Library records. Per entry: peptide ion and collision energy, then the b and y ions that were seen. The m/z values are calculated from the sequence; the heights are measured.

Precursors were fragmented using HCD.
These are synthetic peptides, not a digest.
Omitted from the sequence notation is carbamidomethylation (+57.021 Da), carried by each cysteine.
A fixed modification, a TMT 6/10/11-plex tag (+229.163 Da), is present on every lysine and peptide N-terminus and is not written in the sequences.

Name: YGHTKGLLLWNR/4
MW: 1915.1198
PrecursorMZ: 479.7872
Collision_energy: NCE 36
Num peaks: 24
175.12 370 y1
289.16 150 y2
294.16 390 b3 2+
294.67 100 y4 2+
344.68 190 b4 2+
349.21 180 b5 3+
368.22 999 b6 3+
393.23 110 b1
405.91 210 b7 3+
443.61 50 b8 3+
443.94 60 y9 3+
450.26 420 b2
475.24 559 y3
543.33 50 b10 3+
551.82 310 b6 2+
587.31 150 b3
588.33 739 y4
608.37 200 b7 2+
614.89 230 y8 2+
664.91 140 b8 2+
665.41 310 y9 2+
701.41 410 y5
814.49 60 y6
871.51 170 y7

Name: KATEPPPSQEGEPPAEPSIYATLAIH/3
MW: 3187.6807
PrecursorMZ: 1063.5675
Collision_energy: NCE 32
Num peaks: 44
156.08 460 y1
269.16 150 y2
340.20 80 y3
380.26 20 b3 2+
444.78 150 b4 2+
453.28 30 y4
493.31 430 b5 2+
541.83 170 b6 2+
543.30 20 y10 2+
554.33 40 y5
587.43 60 b1
590.36 20 b7 2+
625.37 40 y6
633.88 80 b8 2+
658.47 40 b2
691.87 40 y13 2+
697.91 140 b9 2+
740.40 949 y14 2+
759.51 70 b3
762.43 280 b10 2+
788.43 50 y7
790.94 200 b11 2+
855.46 999 b12 2+
888.56 739 b4
901.51 10 y8
903.99 80 b13 2+
985.61 110 b5
988.03 40 b15 2+
988.55 30 y9
1052.55 110 b16 2+
1085.60 160 y10
1144.59 20 b18 2+
1151.07 40 y22 2+
1201.14 10 b19 2+
1214.64 30 y11
1266.75 30 b8
1285.68 20 y12
1382.73 60 y13
1394.80 20 b9
1479.78 170 y14
1523.85 10 b10
1580.87 10 b11
1665.85 10 y16
1709.91 120 b12

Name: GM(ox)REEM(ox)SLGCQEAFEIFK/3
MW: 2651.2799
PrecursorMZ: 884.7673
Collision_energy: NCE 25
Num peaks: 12
376.28 428 y1
523.34 999 y2
636.43 571 y3
765.47 714 y4
770.84 143 b11 2+
835.36 714 b12 2+
870.88 714 b13 2+
944.42 571 b14 2+
983.58 428 y6
1008.94 714 b15 2+
1065.48 714 b16 2+
1139.01 143 b17 2+

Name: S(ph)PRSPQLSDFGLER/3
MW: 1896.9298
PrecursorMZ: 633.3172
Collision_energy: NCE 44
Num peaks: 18
175.12 999 y1
304.16 80 y2
325.66 140 b3 2+
369.18 130 b4 2+
397.17 340 b1
417.25 40 y3
474.27 170 y4
481.74 50 b6 2+
621.34 899 y5
639.31 70 b9 2+
736.36 120 y6
751.39 100 y13 2+
823.39 220 y7
936.48 140 y8
1064.54 40 y9
1161.59 180 y10
1162.58 80 b8
1248.62 80 y11

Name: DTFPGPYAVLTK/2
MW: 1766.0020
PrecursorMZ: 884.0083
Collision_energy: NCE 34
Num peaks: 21
345.20 999 b1
376.28 450 y1
446.24 649 b2
477.32 490 y2
587.86 180 y9 2+
590.41 490 y3
593.31 919 b3
689.48 230 y4
690.37 100 b4
747.39 210 b5
760.51 190 y5
1007.50 120 b7
1020.63 230 y7
1077.65 130 y8
1078.54 200 b8
1174.70 829 y9
1177.61 200 b9
1290.69 130 b10
1321.77 110 y10
1391.74 50 b11
1422.82 250 y11

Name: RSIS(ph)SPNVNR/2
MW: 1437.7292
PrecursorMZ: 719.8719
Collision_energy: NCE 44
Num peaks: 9
175.12 999 y1
289.16 140 y2
386.27 350 b1
388.23 70 y3
473.30 140 b2
586.39 80 b3
599.33 260 y5
686.36 280 y6
1150.58 80 b8